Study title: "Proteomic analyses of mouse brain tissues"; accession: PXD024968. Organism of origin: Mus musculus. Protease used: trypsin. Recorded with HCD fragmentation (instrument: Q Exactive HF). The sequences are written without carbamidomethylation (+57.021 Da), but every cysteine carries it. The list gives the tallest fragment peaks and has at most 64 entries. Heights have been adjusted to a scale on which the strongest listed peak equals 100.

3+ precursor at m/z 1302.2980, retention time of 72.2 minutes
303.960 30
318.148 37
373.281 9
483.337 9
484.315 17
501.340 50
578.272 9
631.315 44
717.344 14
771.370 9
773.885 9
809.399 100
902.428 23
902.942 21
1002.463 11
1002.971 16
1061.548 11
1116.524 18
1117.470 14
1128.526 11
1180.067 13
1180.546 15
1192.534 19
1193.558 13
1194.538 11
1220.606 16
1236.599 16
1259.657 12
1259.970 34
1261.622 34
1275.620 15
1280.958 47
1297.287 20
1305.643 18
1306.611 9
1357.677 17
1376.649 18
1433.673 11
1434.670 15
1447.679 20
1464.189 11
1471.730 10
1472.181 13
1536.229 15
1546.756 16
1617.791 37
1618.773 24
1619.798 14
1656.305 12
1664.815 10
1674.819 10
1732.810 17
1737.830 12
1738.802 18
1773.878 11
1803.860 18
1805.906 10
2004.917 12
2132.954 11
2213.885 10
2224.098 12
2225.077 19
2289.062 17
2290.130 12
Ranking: {"M(ox)VALM(ox)QEKNDLQLQVQAEADGLADAEERCDQLIK": "99%"}
Modifications: oxidation on M1 and oxidation on M5
Formula: C161H270N46O60S3
Theoretical neutral mass: 3903.8653 Da
Precursor mass error: +1.8 ppm
Intensity explained: 60%
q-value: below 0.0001
Source protein: Myosin-4 (Myh4, Q5SX39)
Species: Mus musculus
Neutral mass: 3903.872 Da
Explained peaks: 318.148 is b3, 373.281 is y3, 484.315 is y4-17, 501.340 is y4, 578.272 is b5, 631.315 is y10^2, 717.344 is b12^2, 771.370 is b7-64, 773.885 is b13^2, 809.399 is y14^2, 902.428 is y16^2, 1002.463 is y18^2, 1002.971 is y18^2 isotope, 1061.548 is y8, 1180.067 is y21^2, 1192.534 is b10, 1220.606 is b22-18^2, 1236.599 is y22^2, 1261.622 is y10, 1280.958 is parent-64^3, 1376.649 is y11, 1433.673 is b12, 1434.670 is b12 isotope, 1447.679 is y12, 1471.730 is y26^2, 1546.756 is b13, 1617.791 is y14, 1674.819 is b14, 1732.810 is y15, 1737.830 is y30^2, 1773.878 is b15, 1803.860 is y16, 2224.098 is b20-64